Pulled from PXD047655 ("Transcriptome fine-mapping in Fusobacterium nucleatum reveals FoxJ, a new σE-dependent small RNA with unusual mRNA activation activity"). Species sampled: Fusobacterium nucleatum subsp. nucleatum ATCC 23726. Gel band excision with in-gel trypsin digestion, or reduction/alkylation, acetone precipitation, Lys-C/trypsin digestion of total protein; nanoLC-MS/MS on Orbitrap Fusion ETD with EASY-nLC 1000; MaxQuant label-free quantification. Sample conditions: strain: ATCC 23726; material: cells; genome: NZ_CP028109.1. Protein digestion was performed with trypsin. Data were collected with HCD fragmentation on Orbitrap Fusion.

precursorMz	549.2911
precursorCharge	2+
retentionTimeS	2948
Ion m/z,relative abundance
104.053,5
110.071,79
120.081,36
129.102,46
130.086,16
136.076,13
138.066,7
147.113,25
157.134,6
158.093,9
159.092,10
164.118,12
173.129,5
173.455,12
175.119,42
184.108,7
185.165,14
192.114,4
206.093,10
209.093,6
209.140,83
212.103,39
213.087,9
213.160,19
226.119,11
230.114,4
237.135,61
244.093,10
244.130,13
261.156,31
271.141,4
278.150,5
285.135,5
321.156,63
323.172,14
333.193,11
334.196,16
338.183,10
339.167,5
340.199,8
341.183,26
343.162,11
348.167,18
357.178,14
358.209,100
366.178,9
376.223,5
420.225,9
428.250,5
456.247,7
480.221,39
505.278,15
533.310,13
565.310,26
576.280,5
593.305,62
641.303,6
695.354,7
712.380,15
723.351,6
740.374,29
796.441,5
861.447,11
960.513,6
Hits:
  HVENLFPNK	secure
Modifications: none; Elemental formula: C50H76N14O14; Monoisotopic mass: 1096.5665 Da; Precursor mass error: +1.0 ppm; Matched intensity: 70%; Backbone bonds with an ion: 8 of 8; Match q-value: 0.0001; Neutral mass: 1096.568 Da; Residues whose order the peaks leave open: none
Identified fragments:
110.071	Imm-H
120.081	Imm-F
129.102	y1-H2O
130.086	y1-NH3
147.113	y1
184.108	int PN-CO
209.140	a2
212.103	int PN
237.135	b2
244.093	int EN
244.130	y2-NH3
261.156	y2
338.183	a3
339.167	int ENL-H2O
340.199	y3-H2O
341.183	y3-NH3
343.162	int VEN
348.167	b3-H2O
357.178	int ENL
358.209	y3
366.178	b3
456.247	int VENL
480.221	b4
505.278	y4
565.310	a5
576.280	b5-NH3
593.305	b5
712.380	a6
723.351	b6-NH3
740.374	b6
861.447	y7
960.513	y8